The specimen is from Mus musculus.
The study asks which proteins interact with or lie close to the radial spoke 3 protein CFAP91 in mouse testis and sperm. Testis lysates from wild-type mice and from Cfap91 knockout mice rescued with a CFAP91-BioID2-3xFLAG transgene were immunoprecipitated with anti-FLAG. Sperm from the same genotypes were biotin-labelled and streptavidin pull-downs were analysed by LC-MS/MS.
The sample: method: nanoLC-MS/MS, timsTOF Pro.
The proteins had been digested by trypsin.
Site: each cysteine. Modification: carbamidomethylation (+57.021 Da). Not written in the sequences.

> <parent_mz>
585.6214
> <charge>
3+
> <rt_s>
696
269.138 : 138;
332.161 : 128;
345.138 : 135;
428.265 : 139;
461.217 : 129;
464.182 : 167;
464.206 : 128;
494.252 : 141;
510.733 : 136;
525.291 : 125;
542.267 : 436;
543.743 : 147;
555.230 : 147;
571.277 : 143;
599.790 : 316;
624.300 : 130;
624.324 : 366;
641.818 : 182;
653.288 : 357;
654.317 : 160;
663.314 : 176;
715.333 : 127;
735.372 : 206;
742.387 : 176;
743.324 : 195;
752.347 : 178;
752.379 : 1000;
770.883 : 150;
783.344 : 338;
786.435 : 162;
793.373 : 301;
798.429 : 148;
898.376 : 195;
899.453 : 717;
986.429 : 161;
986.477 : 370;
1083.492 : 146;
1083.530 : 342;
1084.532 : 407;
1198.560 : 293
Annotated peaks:
m/z 752.379: y6
m/z 899.453: y7
m/z 542.267: y9^2
m/z 1084.532: y9 M+1
m/z 986.477: y8
m/z 624.324: y5
m/z 1083.530: y9
m/z 599.790: y10^2
m/z 1198.560: y10
m/z 752.347: b7-NH3
m/z 986.429: b9-NH3
m/z 345.138: b3
m/z 332.161: internal PSF
Match: NTELVDPSFQWHGPK (0.99)
Mods: none; Chemical formula: C80H115N21O24; Calculated monoisotopic mass: 1753.8424 Da; Error: -0.0 ppm; Species: Mus musculus; Precursor neutral mass: 1753.842 Da; Order not fixed by the main ion series: N1-E3, L4-V5, W11-K15